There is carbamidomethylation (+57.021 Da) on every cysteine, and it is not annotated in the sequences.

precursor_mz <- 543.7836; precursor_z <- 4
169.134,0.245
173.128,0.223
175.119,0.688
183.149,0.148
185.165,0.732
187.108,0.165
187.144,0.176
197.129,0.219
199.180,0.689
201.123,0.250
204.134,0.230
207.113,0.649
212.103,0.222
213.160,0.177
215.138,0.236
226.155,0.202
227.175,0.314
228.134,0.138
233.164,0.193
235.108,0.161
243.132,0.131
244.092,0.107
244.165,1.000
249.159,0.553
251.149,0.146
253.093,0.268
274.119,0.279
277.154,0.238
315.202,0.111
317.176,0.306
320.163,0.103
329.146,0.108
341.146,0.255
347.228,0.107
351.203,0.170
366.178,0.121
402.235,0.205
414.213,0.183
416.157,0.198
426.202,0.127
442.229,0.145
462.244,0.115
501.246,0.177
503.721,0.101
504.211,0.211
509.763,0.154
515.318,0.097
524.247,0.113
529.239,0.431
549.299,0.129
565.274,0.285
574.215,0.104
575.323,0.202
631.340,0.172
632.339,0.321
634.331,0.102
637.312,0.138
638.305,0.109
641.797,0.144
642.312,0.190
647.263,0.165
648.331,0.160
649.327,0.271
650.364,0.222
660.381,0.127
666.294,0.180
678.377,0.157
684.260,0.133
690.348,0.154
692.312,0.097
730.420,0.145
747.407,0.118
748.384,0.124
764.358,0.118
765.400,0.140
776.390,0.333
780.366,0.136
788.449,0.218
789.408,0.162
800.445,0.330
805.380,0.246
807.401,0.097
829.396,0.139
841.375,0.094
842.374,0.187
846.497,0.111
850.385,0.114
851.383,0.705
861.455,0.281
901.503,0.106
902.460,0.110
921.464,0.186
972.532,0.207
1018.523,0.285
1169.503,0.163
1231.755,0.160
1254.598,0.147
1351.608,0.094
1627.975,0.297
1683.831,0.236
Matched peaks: 244.165 y2, 315.202 y3, 402.235 y4, 515.318 y5, 678.377 y6, 921.464 y8, 1018.523 y9, 509.763 y9++, 213.160 b2, 829.396 b13++, 226.155 y2-H2O, 249.159 y5-H2O++, 789.408 y7-H2O, 501.246 y9-NH3++, 185.165 a2, 341.146 int PNE, 366.178 int LHD, 414.213 int YLH, 416.157 int HDY, 462.244 int IHPN, 504.211 int PNEY, 529.239 int YLHD
Best candidate: VIYLHDYIHPNEYISAPK
Assignment confidence: 0.99
Close rivals: none
Elemental formula: C103H150N24O28 | Precursor mass error: +0.1 ppm | Share of listed intensity explained: 27% | Backbone bonds with an ion: 8 of 17 | Stretches of unproven order: V1-I2, Y3-H9, N11-E12, P17-K18

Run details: Origin (species): Schistosoma mansoni. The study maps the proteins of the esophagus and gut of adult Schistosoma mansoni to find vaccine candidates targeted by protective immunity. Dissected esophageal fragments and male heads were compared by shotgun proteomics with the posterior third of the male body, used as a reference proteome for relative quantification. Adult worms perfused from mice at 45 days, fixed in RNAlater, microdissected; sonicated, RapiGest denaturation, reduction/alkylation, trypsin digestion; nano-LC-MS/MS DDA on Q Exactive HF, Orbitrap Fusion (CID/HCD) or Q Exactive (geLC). Sample details: material: male head; time: adult, 45 days after mouse infection; sex: male. Digestion protease: trypsin.